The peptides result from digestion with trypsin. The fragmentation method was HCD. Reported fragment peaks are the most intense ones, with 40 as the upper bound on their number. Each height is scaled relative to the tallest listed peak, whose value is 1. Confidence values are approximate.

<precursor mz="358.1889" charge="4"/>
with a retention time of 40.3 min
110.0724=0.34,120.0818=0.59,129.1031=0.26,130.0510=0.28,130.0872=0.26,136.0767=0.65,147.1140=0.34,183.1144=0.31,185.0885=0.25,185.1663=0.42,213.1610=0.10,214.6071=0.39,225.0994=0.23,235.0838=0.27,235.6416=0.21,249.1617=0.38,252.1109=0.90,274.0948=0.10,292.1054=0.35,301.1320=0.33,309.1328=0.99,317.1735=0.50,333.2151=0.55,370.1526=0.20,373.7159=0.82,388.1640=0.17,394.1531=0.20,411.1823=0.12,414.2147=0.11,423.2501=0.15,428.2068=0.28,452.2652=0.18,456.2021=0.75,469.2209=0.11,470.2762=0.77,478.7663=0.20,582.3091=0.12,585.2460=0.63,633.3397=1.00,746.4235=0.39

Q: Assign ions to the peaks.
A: 147.1140 (y1+ +K); 333.2151 (y3+ +SV); 470.2762 (y4+ +H); 235.6416 (y4++); 633.3397 (y5+ +Y); 317.1735 (y5++); 746.4235 (y6+ +L); 373.7159 (y6++); 423.2501 (y7++ +V); 252.1109 (b2+ +NH); 309.1328 (b3+ +G); 456.2021 (b4+ +F); 585.2460 (b5+ +E); 129.1031 (y1-H2O+); 130.0872 (y1-NH3+); 452.2652 (y4-H2O+); 478.7663 (y8-H2O++); 235.0838 (b2-NH3+); 292.1054 (b3-NH3+); 428.2068 (a4+); 185.1663 (int VL-CO); 213.1610 (int VL); 225.0994 (int HS); 301.1320 (int YH); 370.1526 (int YHS-H2O); 388.1640 (int YHS); 414.2147 (int LYH); 110.0724 (imm. H); 120.0818 (imm. F); 136.0767 (imm. Y)

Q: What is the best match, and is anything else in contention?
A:
  NHGFEVLYHSVK, confident

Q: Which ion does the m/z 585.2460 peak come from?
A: It is b5+ at m/z 585.2460: the first 5 residues (NHGFE), charge 1+.

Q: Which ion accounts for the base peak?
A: You are looking at y5+ at m/z 633.3397, which corresponds to the last 5 residues (YHSVK), charge 1+.